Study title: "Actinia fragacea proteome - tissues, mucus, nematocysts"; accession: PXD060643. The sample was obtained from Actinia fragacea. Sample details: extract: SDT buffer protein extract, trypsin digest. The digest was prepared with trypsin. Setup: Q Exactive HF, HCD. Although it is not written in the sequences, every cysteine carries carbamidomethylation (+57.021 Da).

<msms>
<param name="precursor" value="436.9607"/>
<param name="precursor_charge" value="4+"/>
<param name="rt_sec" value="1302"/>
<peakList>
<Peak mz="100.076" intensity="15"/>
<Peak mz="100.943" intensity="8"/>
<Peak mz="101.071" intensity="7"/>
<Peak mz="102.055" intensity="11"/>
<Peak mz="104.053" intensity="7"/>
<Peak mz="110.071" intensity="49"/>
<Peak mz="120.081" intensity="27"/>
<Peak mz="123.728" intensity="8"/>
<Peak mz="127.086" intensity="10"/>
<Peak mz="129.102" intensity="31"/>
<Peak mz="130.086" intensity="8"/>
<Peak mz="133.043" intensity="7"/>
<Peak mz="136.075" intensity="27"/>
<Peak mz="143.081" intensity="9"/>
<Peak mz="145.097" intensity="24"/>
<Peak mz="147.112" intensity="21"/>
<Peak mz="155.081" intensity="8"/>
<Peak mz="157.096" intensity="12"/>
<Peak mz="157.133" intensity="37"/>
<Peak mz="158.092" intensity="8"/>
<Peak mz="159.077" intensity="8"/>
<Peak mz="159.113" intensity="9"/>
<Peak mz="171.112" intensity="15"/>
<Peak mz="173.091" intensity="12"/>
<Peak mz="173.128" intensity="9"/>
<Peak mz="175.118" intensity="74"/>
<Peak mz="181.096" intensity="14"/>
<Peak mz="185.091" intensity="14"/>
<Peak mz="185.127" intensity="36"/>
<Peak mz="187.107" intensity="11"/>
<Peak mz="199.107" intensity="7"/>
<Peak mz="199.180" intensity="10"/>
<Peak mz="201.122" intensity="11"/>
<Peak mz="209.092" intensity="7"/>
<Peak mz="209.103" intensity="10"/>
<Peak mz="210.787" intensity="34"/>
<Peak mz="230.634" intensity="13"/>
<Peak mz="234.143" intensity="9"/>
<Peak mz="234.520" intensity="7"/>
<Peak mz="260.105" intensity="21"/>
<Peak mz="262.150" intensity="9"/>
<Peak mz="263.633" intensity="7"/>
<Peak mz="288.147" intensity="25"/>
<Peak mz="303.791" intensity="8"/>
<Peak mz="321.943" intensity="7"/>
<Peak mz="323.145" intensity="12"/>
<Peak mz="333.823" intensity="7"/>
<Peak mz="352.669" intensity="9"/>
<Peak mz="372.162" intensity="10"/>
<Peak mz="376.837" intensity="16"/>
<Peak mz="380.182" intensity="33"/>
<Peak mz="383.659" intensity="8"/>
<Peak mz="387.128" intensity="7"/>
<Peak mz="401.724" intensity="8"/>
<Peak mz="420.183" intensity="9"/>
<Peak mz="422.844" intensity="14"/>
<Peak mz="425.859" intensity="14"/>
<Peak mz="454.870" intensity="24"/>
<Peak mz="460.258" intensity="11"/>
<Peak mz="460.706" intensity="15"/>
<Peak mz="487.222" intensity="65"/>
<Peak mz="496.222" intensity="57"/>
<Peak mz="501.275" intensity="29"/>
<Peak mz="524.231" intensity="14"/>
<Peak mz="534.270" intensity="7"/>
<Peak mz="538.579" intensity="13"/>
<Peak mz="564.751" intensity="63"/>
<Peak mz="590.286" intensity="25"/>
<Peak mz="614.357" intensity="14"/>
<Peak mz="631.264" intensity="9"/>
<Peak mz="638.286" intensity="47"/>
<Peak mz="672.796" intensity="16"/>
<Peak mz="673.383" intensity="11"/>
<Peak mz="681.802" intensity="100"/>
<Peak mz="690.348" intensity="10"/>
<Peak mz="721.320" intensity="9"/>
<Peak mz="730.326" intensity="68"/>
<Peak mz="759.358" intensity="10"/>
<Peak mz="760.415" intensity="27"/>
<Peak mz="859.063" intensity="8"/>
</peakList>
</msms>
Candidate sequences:
1) IATPSFHASEEDRER (0.99)
Formula: C73H113N23O27
Bonds covered: 11 of 14
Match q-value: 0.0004
Protein match: Trichohyalin-like isoform X1 (LOC116302387, A0A6P8IMB6)
Position in protein: 1216-1230
Neutral mass: 1743.814 Da
Annotation:
* 102.055 = immonium E
* 110.071 = immonium H
* 120.081 = immonium F
* 145.097 = int. AT-CO
* 155.081 = int. AT-H2O
* 157.096 = int. PS-CO
* 157.133 = a2
* 158.092 = y1-NH3
* 159.077 = int. AS
* 171.112 = int. TP-CO
* 173.091 = int. AT
* 175.118 = y1
* 181.096 = int. TP-H2O
* 185.091 = int. PS
* 185.127 = b2
* 199.107 = int. TP
* 209.103 = int. HA
* 230.634 = y3++
* 288.147 = y4++
* 352.669 = y5++
* 372.162 = int. SFH
* 376.837 = y9+++
* 425.859 = y10+++
* 454.870 = y11+++
* 460.258 = y3
* 460.706 = y7++
* 487.222 = y12+++
* 496.222 = y8++
* 564.751 = y9++
* 638.286 = y10++
* 672.796 = y11-H2O++
* 681.802 = y11++
* 721.320 = y12-H2O++
* 730.326 = y12++